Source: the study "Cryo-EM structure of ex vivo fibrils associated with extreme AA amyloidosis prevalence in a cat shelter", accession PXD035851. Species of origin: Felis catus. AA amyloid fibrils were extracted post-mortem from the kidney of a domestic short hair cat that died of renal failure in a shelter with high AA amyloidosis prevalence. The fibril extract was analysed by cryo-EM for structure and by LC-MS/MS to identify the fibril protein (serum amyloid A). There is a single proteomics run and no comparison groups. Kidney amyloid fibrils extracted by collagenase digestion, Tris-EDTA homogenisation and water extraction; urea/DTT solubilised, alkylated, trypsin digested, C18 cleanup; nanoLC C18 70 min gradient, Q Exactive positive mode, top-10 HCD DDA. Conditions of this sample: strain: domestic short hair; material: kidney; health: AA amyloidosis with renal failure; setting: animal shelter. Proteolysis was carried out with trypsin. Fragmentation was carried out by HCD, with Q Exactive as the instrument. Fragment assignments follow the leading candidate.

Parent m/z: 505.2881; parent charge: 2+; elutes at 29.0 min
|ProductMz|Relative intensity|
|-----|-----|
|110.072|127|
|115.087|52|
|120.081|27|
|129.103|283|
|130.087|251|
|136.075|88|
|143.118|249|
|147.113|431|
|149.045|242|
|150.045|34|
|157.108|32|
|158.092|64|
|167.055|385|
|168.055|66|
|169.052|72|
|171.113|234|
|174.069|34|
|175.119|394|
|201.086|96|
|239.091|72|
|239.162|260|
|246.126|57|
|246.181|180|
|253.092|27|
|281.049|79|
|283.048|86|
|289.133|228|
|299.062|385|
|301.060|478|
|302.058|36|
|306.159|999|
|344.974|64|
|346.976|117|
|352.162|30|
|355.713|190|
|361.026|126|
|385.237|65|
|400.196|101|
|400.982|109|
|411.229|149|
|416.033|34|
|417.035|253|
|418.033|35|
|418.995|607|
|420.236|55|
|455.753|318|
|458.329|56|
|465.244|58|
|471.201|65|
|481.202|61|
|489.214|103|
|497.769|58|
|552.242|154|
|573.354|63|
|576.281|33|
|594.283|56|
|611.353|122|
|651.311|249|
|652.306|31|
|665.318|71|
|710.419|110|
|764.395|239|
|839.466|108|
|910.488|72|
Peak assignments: 147.113 -> y1 +K, 246.181 -> y2 +V, 458.329 -> y4 +VI, 710.419 -> y6 +HD, 355.713 -> y6^2+, 839.466 -> y7 +E, 420.236 -> y7^2+, 455.753 -> y8^2+ +A, 171.113 -> b2 +VA, 552.242 -> b5 +EHD, 651.311 -> b6 +V, 764.395 -> b7 +I, 129.103 -> y1-H2O, 130.087 -> y1-NH3, 411.229 -> y7-H2O^2+, 143.118 -> a2, 352.162 -> internal-HDV, 465.244 -> internal-HDVI, 481.202 -> internal-EHDV, 110.072 -> imm(H)
What it could be:
* VAEHDVIVK 99%
PTMs: none
Elemental formula: C45H76N12O14
Error: +1.2 ppm
Bonds covered: 7 of 8
From protein: Xaa-Arg dipeptidase (PM20D2, A0ABI7XM68)
Protein positions: 198-206
Specificity: one end was not made by the enzyme
Residues whose order the peaks leave open: H4-D5